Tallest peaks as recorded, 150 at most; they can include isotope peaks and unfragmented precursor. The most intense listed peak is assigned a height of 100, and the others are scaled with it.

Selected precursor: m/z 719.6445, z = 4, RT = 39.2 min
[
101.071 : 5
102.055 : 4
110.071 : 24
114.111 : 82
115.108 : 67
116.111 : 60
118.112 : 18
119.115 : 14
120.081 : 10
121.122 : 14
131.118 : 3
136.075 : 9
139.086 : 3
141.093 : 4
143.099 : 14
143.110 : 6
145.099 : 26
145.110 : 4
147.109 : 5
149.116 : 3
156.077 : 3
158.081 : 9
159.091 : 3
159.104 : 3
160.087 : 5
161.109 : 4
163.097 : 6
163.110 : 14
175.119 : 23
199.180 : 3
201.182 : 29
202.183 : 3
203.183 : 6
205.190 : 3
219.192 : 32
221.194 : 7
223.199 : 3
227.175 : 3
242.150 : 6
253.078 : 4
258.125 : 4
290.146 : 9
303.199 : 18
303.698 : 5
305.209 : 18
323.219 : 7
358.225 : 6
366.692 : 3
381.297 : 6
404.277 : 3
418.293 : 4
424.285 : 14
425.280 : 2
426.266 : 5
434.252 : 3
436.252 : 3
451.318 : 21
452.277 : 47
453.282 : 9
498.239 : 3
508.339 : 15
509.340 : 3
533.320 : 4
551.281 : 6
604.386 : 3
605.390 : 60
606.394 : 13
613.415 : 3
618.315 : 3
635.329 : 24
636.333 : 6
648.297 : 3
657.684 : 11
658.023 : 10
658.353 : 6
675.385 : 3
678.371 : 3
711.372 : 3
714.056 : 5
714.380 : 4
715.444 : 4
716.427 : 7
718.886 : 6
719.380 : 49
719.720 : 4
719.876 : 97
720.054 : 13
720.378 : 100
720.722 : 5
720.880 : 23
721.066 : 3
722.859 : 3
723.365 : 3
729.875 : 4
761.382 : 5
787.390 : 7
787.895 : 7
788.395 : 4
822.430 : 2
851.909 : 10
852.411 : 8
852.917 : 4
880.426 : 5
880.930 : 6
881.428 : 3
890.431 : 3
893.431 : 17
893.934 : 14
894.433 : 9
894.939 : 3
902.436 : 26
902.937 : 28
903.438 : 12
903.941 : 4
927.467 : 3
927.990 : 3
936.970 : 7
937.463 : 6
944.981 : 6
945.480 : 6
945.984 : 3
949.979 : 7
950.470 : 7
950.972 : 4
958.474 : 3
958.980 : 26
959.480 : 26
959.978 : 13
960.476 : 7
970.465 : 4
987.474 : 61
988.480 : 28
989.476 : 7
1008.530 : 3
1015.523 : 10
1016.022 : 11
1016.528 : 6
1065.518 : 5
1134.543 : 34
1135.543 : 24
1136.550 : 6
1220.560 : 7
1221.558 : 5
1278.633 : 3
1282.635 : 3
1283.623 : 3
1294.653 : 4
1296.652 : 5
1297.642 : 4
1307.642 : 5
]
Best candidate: [+304.2054]-TNDPVINREDDETLILQPGK[+304.2054]
Probability correct: 99%
Modifications: an iTRAQ 8-plex tag on the N-terminus and an iTRAQ 8-plex tag on K20; Formula: C110[13C]14H207N33[15N]2O42; From protein: UPF0538 protein C2orf76-like protein (C7M84_017807, A0A423SJB3); Stretches of unproven order: T1-D3, P4-D10, L16-Q17
Matched peaks: 114.111 reporter, 115.108 reporter, 116.111 reporter, 605.390 y3, 902.937 b13²⁺ isotope, 958.980 b14²⁺, 902.436 b13²⁺, 959.480 b14²⁺ isotope, 635.329 b3, 451.318 y1, 305.209 intact tag, 118.112 reporter, 303.199 y3²⁺, 893.431 b13-H2O²⁺, 508.339 y2, 121.122 reporter, 119.115 reporter, 893.934 b13-H2O²⁺ isotope, 606.394 y3 isotope, 959.978 b14²⁺ 2nd isotope, 903.438 b13²⁺ 2nd isotope, 1016.022 b15²⁺ isotope, 1015.523 b15²⁺, 851.909 b12²⁺, 894.433 b13-H2O²⁺ 2nd isotope, 852.411 b12²⁺ isotope, 949.979 b14-H2O²⁺, 787.390 b11²⁺, 716.427 y4-NH3, 960.476 b14²⁺ 3rd isotope, 787.895 b11²⁺ isotope, 1016.528 b15²⁺ 2nd isotope, 636.333 b3 isotope, 303.698 y3²⁺ isotope, 101.071 Imm-Q, 714.380 b4-H2O, 852.917 b12²⁺ 2nd isotope, 788.395 b11²⁺ 2nd isotope, 729.875 b10²⁺, 102.055 Imm-E, 903.941 b13²⁺ 3rd isotope, 715.444 y4-H2O, 894.939 b13-H2O²⁺ 3rd isotope, 509.340 y2 isotope

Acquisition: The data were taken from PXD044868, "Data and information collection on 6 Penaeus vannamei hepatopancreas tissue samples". Biological source: Penaeus vannamei. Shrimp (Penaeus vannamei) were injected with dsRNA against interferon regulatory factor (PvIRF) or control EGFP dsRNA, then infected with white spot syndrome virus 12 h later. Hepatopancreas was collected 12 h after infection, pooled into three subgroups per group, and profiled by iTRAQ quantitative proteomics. Sample conditions: material: hepatopancreas; treatment: white spot syndrome virus infection; time: 12 h post infection. The protease used was trypsin. Mass spectrometer used: Q Exactive HF.